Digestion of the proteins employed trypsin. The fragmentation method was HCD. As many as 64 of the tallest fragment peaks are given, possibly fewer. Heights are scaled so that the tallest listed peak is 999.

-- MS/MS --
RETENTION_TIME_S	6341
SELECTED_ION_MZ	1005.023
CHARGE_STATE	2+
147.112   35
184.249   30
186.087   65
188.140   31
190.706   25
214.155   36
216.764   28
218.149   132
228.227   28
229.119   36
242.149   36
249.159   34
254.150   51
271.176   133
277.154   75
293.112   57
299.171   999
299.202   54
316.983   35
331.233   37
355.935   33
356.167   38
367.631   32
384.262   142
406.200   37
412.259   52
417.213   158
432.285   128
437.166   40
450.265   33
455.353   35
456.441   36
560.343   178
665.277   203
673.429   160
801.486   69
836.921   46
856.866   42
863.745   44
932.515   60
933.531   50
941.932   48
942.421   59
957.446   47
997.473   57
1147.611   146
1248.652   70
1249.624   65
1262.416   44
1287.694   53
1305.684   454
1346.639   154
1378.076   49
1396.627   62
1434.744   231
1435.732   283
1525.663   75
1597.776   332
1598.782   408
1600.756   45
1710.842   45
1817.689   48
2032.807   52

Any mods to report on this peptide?
Negative.

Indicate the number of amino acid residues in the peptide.
18 amino acid residues.

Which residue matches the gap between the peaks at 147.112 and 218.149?
Observed 71.037, residue mass 71.037, matched to alanine (A).

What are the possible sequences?
IGQIYEGTTNMQLQTIAK
Est. probability: 99%

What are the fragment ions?
mz,ion
147.112,y1
218.149,y2
331.233,y3
432.285,y4
560.343,y5
673.429,y6
801.486,y7
932.515,y8
1147.611,y10
1248.652,y11
1305.684,y12
1434.744,y13
1597.776,y14
1710.842,y15
299.171,b3
412.259,b4
1287.694,y12-H2O
271.176,a3
384.262,a4
186.087,internal-GQ
214.155,internal-QI-CO
242.149,internal-QI
249.159,internal-IY-CO
277.154,internal-IY
293.112,internal-YE
406.200,internal-IYE
1598.782,y14 M+1

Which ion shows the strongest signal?
m/z 299.171: b3, the first 3 residues (IGQ), charge 1+.

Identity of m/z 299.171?
The ion at m/z 299.171 is b3, corresponding to the first 3 residues (IGQ), charge 1+.

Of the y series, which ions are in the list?
y1, y2, y3, y4, y5, y6, y7, y8, y10, y11, y12, y13, y14 and y15.

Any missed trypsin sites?
Zero missed sites.